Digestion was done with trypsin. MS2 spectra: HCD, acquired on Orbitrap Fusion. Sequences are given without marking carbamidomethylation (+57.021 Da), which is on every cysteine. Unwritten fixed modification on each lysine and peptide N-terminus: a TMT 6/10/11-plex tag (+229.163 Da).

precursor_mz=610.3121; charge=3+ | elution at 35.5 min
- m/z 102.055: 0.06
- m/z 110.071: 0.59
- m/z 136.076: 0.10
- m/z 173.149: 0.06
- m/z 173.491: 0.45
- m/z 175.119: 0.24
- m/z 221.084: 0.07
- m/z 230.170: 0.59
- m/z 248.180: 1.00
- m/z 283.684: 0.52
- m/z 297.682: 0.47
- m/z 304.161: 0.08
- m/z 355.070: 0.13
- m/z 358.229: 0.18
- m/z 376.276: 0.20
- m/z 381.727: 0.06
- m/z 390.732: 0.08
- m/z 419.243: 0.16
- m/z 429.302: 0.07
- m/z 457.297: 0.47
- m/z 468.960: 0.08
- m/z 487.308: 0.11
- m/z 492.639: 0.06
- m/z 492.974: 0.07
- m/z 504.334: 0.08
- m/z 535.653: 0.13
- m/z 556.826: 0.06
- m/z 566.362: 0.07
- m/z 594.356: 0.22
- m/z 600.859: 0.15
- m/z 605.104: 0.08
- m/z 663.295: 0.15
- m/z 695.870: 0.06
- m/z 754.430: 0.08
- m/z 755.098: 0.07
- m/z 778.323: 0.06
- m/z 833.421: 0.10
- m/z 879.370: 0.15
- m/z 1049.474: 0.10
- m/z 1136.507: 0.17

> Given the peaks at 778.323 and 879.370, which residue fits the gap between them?
The gap amounts to 101.047; the matching residue is threonine (T) at residue mass 101.048.

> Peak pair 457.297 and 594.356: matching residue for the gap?
That is a gap of 137.059, so it matches histidine (H) (residue mass 137.059).

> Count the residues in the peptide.
Peptide length = 14 residues.

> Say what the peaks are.
175.12: y1 | 304.16: y2 | 663.30: y5 | 778.32: y6 | 879.37: y7 | 1049.47: y9 | 1136.51: y10 | 358.23: b1 | 457.30: b2 | 594.36: b3 | 297.68: b3(2+) | 390.73: b5(2+) | 419.24: b6(2+) | 381.73: b5-H2O(2+) | 429.30: a2 | 566.36: a3 | 102.06: Imm-E | 110.07: Imm-H | 230.17: whole tag

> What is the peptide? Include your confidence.
#1 QVHVSGITDTEEER, very high